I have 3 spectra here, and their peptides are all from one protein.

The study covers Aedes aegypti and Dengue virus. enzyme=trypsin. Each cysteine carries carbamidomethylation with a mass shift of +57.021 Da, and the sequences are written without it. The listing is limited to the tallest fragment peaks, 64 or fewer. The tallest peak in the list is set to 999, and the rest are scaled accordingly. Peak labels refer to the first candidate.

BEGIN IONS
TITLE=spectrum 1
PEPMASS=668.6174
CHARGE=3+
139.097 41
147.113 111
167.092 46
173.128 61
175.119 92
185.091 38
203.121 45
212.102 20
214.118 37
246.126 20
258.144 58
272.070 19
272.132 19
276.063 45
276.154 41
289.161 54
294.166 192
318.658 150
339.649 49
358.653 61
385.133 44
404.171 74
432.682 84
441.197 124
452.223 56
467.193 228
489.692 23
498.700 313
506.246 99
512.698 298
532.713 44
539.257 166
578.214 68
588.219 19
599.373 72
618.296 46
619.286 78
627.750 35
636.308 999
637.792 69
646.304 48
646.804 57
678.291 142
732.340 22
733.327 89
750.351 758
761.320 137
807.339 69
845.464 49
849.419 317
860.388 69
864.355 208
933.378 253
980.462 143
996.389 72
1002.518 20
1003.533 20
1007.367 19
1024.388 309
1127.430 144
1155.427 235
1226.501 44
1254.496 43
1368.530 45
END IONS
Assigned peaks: y1+ 175.12; y2+ 289.16; y3+ 452.22; y4+ 539.26; y5+ 636.31; y5++ 318.66; y6+ 750.35; y7+ 849.42; y8+ 980.46; b2+ 294.17; b4+ 506.25; b6+ 678.29; b6++ 339.65; b7+ 807.34; b7++ 404.17; b8+ 864.36; b8++ 432.68; b9+ 1024.39; b9++ 512.70; b10+ 1155.43; b10++ 578.21; b11+ 1254.50; b11++ 627.75; b12+ 1368.53; y2-NH3+ 272.13; y5-H2O+ 618.30; y5-NH3+ 619.29; y6-H2O+ 732.34; y6-NH3+ 733.33; b2-H2O+ 276.15; b9-NH3+ 1007.37; a9+ 996.39; a10+ 1127.43; a11+ 1226.50; int. PS 185.09; int. NP 212.10; int. VN 214.12; int. PDGD 385.13
Best hit: RHPDGDEGCMVNPSYNR [almost certain]

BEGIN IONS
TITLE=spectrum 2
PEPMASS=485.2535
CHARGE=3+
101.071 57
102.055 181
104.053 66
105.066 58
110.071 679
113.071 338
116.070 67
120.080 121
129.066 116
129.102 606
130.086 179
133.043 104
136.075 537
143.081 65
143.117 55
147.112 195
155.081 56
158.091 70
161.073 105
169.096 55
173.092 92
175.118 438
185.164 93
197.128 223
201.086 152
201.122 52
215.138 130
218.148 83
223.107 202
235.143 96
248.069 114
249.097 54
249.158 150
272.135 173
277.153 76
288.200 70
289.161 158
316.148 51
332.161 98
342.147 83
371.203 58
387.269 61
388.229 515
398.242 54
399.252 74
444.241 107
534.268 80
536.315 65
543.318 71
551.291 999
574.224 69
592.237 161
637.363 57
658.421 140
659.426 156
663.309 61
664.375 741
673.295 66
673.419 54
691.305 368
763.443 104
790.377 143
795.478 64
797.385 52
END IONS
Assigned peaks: y1+ 175.12; y2+ 289.16; y3+ 388.23; y4+ 551.29; y5+ 664.38; y6+ 763.44; b2+ 248.07; b5+ 592.24; b6+ 691.31; b7+ 790.38; y1-NH3+ 158.09; y2-NH3+ 272.14; y3-NH3+ 371.20; y4-NH3+ 534.27; b5-H2O+ 574.22; b6-H2O+ 673.30; a6+ 663.31; int. LY-CO 249.16; int. LY 277.15; int. SEV 316.15; int. KSEV 444.24; imm(E) 102.06; imm(C(cam)) 133.04; imm(Y) 136.08
Best hit: SCKSEVVLYVNR [almost certain]

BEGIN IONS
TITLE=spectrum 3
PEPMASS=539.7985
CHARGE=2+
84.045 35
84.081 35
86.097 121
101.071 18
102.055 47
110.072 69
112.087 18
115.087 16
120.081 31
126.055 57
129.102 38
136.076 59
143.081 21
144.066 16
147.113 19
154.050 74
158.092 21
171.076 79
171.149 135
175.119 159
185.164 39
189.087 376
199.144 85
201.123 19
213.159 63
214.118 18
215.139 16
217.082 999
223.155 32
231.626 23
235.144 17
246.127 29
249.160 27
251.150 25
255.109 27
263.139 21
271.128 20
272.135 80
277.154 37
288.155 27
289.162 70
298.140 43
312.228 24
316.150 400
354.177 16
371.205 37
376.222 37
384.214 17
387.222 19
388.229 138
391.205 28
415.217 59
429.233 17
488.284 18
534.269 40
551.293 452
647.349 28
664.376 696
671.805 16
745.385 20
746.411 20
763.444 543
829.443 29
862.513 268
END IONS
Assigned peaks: y1+ 175.12; y2+ 289.16; y3+ 388.23; y4+ 551.29; y5+ 664.38; y6+ 763.44; y7+ 862.51; b2+ 217.08; b3+ 316.15; b4+ 415.22; y1-NH3+ 158.09; y2-NH3+ 272.14; y3-NH3+ 371.21; y4-NH3+ 534.27; y5-NH3+ 647.35; y6-NH3+ 746.41; b3-H2O+ 298.14; a2+ 189.09; a3+ 288.16; a4+ 387.22; int. VV-CO 171.15; int. VL-CO 185.16; int. VV 199.14; int. VL 213.16; int. VN 214.12; int. YV-CO 235.14; int. LY-CO 249.16; int. YV 263.14; int. LY 277.15; int. VVL 312.23; int. VLY 376.22; imm(E-H2O) 84.05; imm(L/I) 86.10; imm(E) 102.06; imm(R-NH3) 112.09; imm(Y) 136.08
Best hit: SEVVLYVNR [almost certain]

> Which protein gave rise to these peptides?
Transmembrane 9 superfamily member (AaeL_AAEL017204, A0A1S4G5M8, Aedes aegypti).

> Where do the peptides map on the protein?
SCKSEVVLYVNR (47-58), SEVVLYVNR (50-58), RHPDGDEGCMVNPSYNR (178-194).

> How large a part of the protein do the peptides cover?
The sequence coverage is 29 of 666 residues, equal to 4%.